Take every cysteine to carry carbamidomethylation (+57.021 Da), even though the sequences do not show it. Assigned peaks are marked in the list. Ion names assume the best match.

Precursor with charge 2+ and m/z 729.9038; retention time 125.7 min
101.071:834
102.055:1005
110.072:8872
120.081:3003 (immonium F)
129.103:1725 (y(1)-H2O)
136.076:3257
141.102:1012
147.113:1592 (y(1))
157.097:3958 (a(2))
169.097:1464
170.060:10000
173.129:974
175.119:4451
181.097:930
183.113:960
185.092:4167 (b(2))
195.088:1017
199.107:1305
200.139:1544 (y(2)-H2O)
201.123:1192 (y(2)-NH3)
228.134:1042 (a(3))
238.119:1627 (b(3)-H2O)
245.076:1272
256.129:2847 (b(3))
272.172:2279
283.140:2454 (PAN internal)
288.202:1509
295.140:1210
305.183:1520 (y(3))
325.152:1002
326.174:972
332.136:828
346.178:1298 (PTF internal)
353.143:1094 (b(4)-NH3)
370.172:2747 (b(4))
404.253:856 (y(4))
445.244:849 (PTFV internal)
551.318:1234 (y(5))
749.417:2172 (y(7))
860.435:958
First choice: SPANILNPTFVSAK
Reliability: secure
Modifications: none
Chemical formula: C66H107N17O20
Backbone bonds with an ion: 8 of 13
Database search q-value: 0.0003
Measured neutral mass: 1457.793 Da
Order not shown by the fragments: S1-P2, I5-N7, P8-T9, S12-A13

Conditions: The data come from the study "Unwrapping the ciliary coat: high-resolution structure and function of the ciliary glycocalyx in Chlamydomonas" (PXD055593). The sample originates from Chlamydomonas reinhardtii. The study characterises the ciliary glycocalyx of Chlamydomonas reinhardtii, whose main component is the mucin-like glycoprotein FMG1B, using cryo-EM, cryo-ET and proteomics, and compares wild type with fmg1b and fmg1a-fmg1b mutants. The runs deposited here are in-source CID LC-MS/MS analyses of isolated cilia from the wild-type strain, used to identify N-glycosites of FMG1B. The sample: strain: M32; genotype: wild type; material: isolated cilia. Digestion of the proteins employed trypsin. Setup: Q Exactive HF, HCD.